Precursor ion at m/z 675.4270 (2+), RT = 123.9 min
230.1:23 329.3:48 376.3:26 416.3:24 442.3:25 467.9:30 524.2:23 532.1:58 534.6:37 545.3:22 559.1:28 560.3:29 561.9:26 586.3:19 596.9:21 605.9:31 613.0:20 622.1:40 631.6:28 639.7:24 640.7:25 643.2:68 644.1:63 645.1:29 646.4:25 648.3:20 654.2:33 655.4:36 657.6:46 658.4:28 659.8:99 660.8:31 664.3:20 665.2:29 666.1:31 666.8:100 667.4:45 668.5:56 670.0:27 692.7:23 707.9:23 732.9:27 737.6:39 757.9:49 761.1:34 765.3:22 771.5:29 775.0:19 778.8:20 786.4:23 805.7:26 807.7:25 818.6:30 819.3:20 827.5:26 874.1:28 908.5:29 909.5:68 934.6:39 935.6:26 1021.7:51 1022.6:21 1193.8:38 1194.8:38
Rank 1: (tmt)-VLHLLEQIR 99%
Monoisotopic mass: 1348.8394 Da | Precursor mass error: +0.1 ppm | Matched intensity: 25% | Backbone bonds with an ion: 7 of 8 | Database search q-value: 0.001
Fragment ions: [(416.3, "y_3"), (545.3, "y_4"), (771.5, "y_6"), (908.5, "y_7"), (1021.7, "y_8"), (329.3, "b_1"), (442.3, "b_2"), (692.7, "b_4"), (805.7, "b_5"), (934.6, "b_6"), (467.9, "b_6++"), (532.1, "b_7++"), (666.8, "precursor-H2O++"), (935.6, "b_6 M+1"), (1022.6, "y_8 M+1")]

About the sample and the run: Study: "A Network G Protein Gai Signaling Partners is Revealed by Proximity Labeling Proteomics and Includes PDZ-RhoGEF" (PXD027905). Sample origin: Homo sapiens. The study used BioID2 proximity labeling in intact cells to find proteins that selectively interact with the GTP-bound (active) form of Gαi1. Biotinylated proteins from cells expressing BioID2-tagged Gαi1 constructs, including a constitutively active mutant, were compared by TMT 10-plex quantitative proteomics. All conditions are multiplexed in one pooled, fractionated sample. For digestion, trypsin was used. Precursors were fragmented using CID; instrument: Orbitrap Fusion. MS2 resolution: low (0.5 m/z tolerance).